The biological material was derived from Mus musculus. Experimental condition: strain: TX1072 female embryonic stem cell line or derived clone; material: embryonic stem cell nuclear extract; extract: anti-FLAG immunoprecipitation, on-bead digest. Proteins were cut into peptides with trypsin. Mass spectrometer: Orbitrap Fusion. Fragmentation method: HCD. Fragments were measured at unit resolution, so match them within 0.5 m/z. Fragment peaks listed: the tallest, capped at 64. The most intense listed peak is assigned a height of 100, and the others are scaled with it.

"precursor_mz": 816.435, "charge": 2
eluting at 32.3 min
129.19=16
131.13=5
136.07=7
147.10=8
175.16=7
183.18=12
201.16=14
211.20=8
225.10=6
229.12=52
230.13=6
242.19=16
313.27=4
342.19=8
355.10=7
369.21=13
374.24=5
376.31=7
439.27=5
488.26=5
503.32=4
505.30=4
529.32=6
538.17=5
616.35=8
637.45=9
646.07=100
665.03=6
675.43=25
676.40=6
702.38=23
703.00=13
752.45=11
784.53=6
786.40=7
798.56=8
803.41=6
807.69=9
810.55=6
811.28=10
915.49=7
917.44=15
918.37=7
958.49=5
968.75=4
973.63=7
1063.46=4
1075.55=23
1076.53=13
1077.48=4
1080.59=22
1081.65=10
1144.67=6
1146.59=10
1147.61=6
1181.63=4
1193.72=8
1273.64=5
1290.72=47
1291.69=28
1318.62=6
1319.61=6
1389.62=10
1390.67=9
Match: MPLPEFTIKHYAGK [99%]
PTMs: none | Chemical formula: C77H118N18O19S | Protein's organism: Mus musculus | Precursor neutral mass: 1630.855 Da
What each peak is:
- 129.19: y1-H2O
- 136.07: Y immonium
- 147.10: y1
- 201.16: a2
- 229.12: b2
- 342.19: b3
- 439.27: b4
- 529.32: b9(2+)
- 646.07: y11(2+)
- 702.38: y12(2+)
- 807.69: prec-H2O(2+)
- 917.44: y8
- 918.37: y8 iso1
- 1193.72: y10
- 1273.64: y11-NH3
- 1290.72: y11
- 1291.69: y11 iso1